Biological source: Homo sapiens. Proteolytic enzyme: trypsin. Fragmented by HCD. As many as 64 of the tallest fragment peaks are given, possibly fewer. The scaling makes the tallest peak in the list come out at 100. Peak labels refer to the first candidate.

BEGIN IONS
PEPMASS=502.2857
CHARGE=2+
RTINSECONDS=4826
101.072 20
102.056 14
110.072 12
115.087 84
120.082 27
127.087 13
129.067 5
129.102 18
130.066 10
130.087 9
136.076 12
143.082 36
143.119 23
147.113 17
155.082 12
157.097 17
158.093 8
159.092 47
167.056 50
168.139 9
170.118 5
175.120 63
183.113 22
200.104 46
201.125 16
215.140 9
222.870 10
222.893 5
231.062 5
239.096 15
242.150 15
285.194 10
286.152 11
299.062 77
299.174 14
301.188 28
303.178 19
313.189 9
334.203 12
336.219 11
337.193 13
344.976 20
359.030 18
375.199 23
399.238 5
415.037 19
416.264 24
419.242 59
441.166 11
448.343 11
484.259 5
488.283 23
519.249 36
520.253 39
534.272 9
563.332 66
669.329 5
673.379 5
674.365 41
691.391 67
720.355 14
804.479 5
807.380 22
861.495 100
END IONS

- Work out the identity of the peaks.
  - 175.12: y1 +R
- 303.18: y2 +Q
- 416.26: y3 +L
- 563.33: y4 +F
- 691.39: y5 +Q
- 804.48: y6 +L
- 861.50: y7 +G
- 143.08: b1 +(carb)-V
- 200.10: b2 +G
- 313.19: b3 +L
- 158.09: y1-NH3
- 286.15: y2-NH3
- 399.24: y3-NH3
- 674.37: y5-NH3
- 115.09: a1
- 285.19: a3
- 242.15: internal LQ
- 299.17: internal GLQ
- 101.07: imm(Q)
- 120.08: imm(F)

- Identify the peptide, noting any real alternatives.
  (carb)-VGLQFLQR, fairly high, 90%

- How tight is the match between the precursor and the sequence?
  We calculate m/z 502.2878, so the error is -4.2 ppm.

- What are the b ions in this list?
  b1, b2 and b3.